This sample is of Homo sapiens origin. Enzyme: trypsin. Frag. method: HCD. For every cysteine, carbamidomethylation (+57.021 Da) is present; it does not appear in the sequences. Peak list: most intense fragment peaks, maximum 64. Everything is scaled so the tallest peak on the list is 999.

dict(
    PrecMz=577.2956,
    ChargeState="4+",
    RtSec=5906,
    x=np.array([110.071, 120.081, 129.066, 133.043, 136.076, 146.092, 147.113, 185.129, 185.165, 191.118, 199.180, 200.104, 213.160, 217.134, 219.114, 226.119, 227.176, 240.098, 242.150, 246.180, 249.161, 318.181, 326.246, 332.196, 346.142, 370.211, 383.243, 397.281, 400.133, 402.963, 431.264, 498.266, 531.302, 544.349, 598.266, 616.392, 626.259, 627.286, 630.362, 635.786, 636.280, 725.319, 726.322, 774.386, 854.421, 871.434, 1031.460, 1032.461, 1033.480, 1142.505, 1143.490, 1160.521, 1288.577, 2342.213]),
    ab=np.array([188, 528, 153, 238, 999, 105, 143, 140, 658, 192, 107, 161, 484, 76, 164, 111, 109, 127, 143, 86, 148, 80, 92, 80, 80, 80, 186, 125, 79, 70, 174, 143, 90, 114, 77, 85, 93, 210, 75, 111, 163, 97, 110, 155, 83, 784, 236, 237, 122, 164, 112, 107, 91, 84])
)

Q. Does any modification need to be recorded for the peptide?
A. Nope.

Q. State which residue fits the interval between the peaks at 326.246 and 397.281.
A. The gap is 71.035, which matches alanine (A), residue mass 71.037.

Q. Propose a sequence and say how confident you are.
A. VLIAFAQYLQQCPFEDHVK
Assignment confidence: 0.99
Alternative assignments: none found

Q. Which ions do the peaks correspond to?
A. imm(H) 110.071, imm(F) 120.081, imm(C(cam)) 133.043, imm(Y) 136.076, y1+ 147.113, int(IA) 185.129, a2+ 185.165, int(AF-CO) 191.118, int(LI-CO) 199.180, int(AQ) 200.104, b2+ 213.160, int(AF) 219.114, int(LI) 227.176, int(LQ) 242.150, y2+ 246.180, b3+ 326.246, int(IAF) 332.196, int(LQQ) 370.211, y3+ 383.243, b4+ 397.281, y4+ 498.266, b5+ 544.349, int(PFEDH) 626.259, y10-NH3++ 635.786, y6+ 774.386, y7+ 871.434, y8+ 1031.460, y8+ iso1 1032.461, y9-NH3+ 1142.505